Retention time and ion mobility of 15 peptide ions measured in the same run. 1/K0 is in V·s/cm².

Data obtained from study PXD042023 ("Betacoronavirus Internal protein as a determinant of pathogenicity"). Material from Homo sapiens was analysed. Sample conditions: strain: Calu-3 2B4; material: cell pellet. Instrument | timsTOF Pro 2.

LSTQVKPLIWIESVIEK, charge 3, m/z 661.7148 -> 1/K0 0.858, RT 51.5 min
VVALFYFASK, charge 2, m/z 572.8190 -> 1/K0 0.871, RT 45.1 min
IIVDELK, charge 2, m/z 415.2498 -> 1/K0 0.788, RT 28.3 min
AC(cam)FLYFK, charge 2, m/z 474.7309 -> 1/K0 0.827, RT 37.2 min
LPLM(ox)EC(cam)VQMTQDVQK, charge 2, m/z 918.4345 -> 1/K0 1.110, RT 34.3 min
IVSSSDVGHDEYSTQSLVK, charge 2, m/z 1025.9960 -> 1/K0 1.193, RT 27.2 min
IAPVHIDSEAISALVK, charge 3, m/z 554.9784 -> 1/K0 0.848, RT 42.0 min
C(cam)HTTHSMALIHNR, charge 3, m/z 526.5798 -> 1/K0 0.809, RT 9.5 min
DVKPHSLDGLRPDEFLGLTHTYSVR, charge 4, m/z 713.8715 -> 1/K0 0.989, RT 41.4 min
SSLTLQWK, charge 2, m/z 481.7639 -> 1/K0 0.815, RT 31.9 min
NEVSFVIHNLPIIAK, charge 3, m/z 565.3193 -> 1/K0 0.819, RT 45.5 min
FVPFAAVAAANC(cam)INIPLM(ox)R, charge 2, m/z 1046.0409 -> 1/K0 1.327, RT 50.4 min
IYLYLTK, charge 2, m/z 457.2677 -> 1/K0 0.814, RT 34.0 min
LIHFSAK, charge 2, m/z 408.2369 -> 1/K0 0.769, RT 15.7 min
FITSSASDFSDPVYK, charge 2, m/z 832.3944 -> 1/K0 1.063, RT 37.4 min